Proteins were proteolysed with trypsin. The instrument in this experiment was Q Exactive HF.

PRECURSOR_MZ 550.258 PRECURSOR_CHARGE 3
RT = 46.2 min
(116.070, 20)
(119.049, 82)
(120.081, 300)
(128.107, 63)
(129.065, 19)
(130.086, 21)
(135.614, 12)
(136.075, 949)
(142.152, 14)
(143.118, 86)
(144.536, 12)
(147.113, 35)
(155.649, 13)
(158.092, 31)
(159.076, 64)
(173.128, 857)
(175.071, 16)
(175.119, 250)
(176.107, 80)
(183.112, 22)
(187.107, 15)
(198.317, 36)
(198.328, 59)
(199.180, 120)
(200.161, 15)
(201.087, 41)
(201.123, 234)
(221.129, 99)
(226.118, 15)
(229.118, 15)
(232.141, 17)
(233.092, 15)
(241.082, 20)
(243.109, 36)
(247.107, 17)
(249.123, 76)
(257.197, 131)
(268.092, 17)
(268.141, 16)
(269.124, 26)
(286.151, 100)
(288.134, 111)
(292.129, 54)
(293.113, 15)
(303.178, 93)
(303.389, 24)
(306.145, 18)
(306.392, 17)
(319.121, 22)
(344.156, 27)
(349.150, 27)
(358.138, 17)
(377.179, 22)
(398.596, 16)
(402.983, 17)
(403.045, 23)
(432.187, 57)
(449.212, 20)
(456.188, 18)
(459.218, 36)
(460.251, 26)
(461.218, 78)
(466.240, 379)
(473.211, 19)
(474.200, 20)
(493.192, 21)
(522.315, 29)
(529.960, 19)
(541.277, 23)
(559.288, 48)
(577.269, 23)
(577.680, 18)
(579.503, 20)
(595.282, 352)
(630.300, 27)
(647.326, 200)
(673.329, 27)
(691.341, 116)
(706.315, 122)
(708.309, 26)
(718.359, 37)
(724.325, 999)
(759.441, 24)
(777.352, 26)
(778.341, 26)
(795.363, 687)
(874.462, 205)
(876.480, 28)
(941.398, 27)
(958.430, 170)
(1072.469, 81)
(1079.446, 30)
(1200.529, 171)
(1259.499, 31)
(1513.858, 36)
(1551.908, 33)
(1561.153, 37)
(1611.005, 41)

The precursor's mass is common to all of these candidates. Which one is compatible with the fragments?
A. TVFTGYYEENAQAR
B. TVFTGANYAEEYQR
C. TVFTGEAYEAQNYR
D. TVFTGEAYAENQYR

The answer is B, TVFTGANYAEEYQR. Matches among the b and y ions: 4 for A, 11 for B, 3 for C and 4 for D.

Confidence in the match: high, 99%
Annotation: 120.081 is immonium F, 129.065 is internal GA, 136.075 is immonium Y, 158.092 is y1-17, 159.076 is internal TG, 173.128 is a2, 175.119 is y1, 183.112 is b2-18, 201.087 is internal AE, 201.123 is b2, 221.129 is internal FT-28, 243.109 is internal GAN, 249.123 is internal FT, 286.151 is y2-17, 288.134 is internal FTG-18, 292.129 is internal YQ, 293.113 is internal EY, 303.178 is y2, 306.145 is internal FTG, 344.156 is internal TGAN, 349.150 is internal ANY, 377.179 is internal FTGA, 449.212 is y3-17, 466.240 is y3, 493.192 is internal YAEE, 559.288 is b6-18, 577.269 is y4-18, 595.282 is y4, 673.329 is b7-18, 691.341 is b7, 706.315 is y5-18, 724.325 is y5, 777.352 is y6-18, 778.341 is y6-17, 795.363 is y6, 941.398 is y7-17, 958.430 is y7, 1072.469 is y8, 1200.529 is y10